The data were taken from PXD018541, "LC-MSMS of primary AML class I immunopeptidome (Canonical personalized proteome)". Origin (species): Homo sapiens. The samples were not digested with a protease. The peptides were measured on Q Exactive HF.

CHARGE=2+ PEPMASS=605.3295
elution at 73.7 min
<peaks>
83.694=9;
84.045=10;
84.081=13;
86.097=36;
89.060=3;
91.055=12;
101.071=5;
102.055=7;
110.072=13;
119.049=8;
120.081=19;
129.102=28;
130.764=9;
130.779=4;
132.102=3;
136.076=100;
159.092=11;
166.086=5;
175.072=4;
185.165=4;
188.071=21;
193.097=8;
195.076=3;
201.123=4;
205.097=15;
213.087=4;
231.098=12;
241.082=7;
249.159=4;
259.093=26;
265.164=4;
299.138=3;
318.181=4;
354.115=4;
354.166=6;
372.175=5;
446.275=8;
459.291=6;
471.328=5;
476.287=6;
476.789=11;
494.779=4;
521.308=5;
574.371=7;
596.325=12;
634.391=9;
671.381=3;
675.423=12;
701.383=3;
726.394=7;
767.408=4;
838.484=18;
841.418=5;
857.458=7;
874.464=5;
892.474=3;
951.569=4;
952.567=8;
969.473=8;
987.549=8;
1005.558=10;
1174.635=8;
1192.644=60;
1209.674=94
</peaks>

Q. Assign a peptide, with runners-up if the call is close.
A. EELYTKKLW (99%)

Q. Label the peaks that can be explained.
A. y1+ at 205.097 | y2+ at 318.181 | y3+ at 446.275 | y4+ at 574.371 | y5+ at 675.423 | y6+ at 838.484 | y7+ at 951.569 | y7++ at 476.287 | b2+ at 259.093 | b3+ at 372.175 | b7+ at 892.474 | b8+ at 1005.558 | b2-H2O+ at 241.082 | b3-H2O+ at 354.166 | b7-H2O+ at 874.464 | b8-H2O+ at 987.549 | a1+ at 102.055 | a2+ at 231.098 | precursor-H2O++ at 596.325 | int. TKKL at 471.328 | int. YTKK at 521.308 | imm. E-H2O at 84.045 | imm. K-NH3 at 84.081 | imm. L/I at 86.097 | imm. Y at 136.076 | imm. W at 159.092

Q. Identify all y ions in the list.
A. y1, y2, y3, y4, y5, y6 and y7.

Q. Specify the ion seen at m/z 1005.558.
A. What appears at m/z 1005.558 is b8+, namely the first 8 residues (EELYTKKL), charge 1+.